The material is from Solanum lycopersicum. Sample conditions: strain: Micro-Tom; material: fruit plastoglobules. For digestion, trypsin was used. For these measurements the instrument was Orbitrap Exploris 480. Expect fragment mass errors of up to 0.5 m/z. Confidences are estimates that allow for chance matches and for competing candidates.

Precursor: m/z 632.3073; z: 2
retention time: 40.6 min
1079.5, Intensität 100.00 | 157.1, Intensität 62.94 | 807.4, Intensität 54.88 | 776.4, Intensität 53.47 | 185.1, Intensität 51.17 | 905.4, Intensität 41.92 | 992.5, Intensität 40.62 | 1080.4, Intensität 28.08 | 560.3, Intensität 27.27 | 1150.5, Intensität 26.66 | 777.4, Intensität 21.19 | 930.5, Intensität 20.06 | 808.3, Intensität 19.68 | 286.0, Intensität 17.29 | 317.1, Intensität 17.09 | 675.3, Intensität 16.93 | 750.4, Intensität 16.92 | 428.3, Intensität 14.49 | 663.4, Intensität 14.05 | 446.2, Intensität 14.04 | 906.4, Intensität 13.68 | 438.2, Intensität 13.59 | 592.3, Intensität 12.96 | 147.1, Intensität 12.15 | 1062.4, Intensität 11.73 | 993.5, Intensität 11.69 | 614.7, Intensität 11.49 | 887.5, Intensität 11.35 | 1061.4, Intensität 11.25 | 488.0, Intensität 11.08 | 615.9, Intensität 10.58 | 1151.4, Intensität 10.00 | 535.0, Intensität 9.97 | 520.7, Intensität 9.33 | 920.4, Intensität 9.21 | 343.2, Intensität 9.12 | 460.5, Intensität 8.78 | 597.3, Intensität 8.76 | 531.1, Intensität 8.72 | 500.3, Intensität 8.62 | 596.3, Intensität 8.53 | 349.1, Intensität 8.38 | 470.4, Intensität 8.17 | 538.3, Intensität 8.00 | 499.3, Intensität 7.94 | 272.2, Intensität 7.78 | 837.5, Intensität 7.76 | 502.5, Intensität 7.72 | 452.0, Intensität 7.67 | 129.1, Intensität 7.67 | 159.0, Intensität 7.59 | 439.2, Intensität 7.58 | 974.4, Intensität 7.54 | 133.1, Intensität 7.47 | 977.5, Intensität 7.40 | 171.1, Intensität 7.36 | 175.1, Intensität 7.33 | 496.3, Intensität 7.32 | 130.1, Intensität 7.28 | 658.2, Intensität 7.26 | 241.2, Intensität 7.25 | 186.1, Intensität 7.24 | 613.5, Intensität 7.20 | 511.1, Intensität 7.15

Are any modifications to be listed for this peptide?
None to report.

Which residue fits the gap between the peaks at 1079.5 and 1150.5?
Observed difference: 71.0. Matching residue: alanine (A). Residue mass: 71.0.

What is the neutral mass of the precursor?
That works out to 1262.600 Da: (m/z − 1.00728) × 2.

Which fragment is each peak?
1079.5 -> y10; 157.1 -> a2; 776.4 -> y7; 185.1 -> b2; 905.4 -> y8; 992.5 -> y9; 1080.4 -> y10 isotope; 560.3 -> y5; 1150.5 -> y11; 777.4 -> y7 isotope; 317.1 -> y3; 675.3 -> y6; 428.3 -> y4-H2O; 446.2 -> y4; 906.4 -> y8 isotope; 147.1 -> y1; 1062.4 -> y10-NH3; 993.5 -> y9 isotope; 1061.4 -> y10-H2O; 1151.4 -> y11 isotope; 272.2 -> b3; 129.1 -> y1-H2O; 974.4 -> y9-H2O; 658.2 -> y6-NH3

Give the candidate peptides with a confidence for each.
LASSETDNEGLK 0.99

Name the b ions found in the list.
b2 and b3.

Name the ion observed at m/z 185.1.
Peak m/z 185.1 -> b2: the first 2 residues (LA), charge 1+.